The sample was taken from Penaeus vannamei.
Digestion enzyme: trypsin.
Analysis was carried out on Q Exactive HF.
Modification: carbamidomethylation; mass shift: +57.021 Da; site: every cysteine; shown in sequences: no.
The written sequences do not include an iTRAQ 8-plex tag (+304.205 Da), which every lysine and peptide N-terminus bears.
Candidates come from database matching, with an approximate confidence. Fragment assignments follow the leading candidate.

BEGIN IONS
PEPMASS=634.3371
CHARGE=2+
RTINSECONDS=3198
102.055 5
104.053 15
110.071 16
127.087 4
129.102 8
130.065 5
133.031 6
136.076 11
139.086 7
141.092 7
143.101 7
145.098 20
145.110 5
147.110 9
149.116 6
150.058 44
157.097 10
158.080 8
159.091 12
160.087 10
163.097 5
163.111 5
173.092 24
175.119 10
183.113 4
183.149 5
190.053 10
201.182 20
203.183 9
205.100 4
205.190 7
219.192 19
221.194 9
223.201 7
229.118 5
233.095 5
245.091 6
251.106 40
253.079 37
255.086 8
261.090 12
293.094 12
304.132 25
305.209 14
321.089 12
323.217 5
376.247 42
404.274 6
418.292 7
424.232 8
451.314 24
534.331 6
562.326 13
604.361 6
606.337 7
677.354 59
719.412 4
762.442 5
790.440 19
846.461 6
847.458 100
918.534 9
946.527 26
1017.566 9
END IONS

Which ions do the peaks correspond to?
150.058 y1, 251.106 y2, 376.247 b1, 562.326 b2, 677.354 b3, 790.440 b4, 847.458 b5, 946.527 b6, 1017.566 b7, 233.095 y2-H2O, 304.132 y3-H2O, 534.331 a2, 762.442 a4, 918.534 a6, 129.102 int GV-CO, 145.098 int AT-CO, 157.097 int GV, 173.092 int AT, 229.118 int DL, 104.053 M immonium, 159.091 W immonium

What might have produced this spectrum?
AWDLGVATM
Confidence in the match: secure

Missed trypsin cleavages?
No missed cleavages.

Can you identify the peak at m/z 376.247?
The ion at m/z 376.247 is b1, corresponding to the first residue (A), charge 1+.